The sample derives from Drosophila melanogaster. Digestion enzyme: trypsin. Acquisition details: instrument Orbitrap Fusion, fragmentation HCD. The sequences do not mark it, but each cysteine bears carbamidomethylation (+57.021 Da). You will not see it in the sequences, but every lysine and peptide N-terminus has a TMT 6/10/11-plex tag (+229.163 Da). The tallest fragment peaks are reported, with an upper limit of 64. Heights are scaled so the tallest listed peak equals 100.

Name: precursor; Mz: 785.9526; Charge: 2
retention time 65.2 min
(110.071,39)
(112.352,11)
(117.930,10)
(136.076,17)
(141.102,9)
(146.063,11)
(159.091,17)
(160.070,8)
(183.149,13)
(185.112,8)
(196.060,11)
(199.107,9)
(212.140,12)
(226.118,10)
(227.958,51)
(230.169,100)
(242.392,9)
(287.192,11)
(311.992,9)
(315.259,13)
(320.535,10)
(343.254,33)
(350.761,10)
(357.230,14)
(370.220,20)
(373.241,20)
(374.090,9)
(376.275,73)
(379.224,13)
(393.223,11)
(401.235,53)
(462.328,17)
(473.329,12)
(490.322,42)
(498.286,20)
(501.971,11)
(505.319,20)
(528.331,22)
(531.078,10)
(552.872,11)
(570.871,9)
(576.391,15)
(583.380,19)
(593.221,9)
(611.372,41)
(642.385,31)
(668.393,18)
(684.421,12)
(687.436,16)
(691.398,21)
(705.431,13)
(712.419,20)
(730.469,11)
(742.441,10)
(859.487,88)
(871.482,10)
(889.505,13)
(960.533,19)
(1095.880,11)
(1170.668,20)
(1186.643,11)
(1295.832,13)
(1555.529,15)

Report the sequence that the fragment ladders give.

The precursor m/z of 785.9526 at charge 2+ translates to a neutral mass of 1569.891 Da.

Reading the y ions from the C-terminus, with water plus a proton (19.018) as the start:
y1 376.275: +357.257 = K(+229.16)
y2 505.319: +129.044 = E
y3 691.398: +186.079 = W
y5 859.487: +168.089 = a gap that may be A + P (this step gives no order)
y6 960.533: +101.046 = T
y8 1170.668: +210.135 = a gap that may be L/I + P (this step gives no order)
Gap between the last y ion and the whole peptide (MH+): 400.23 = a gap that may be G + N, after taking off the terminal +229.16 (this step gives no order)

Here is the b series, read from the N-terminus and starting from a proton (1.007):
b1 287.192: +286.185 = G with the terminal +229.16
b2 401.235: +114.043 = N
b3 498.286: +97.051 = P
b4 611.372: +113.086 = L/I
b5 712.419: +101.047 = T

These singly charged ions give only part of the sequence: GNPLT[gap 168.089]WEK. Mass does not tell L from I, so L stands for either.

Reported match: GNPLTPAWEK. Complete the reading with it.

Gap 168.089 -> PA (168.090)
Peptide mass: 1569.892 Da (calculated).

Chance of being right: 0.99
Peak labels: 159.091 (W immonium), 230.169 (intact tag), 287.192 (b1), 373.241 (a2), 376.275 (y1), 401.235 (b2), 498.286 (b3), 505.319 (y2), 583.380 (a4), 611.372 (b4), 684.421 (a5), 691.398 (y3), 712.419 (b5), 859.487 (y5), 960.533 (y6), 1170.668 (y8)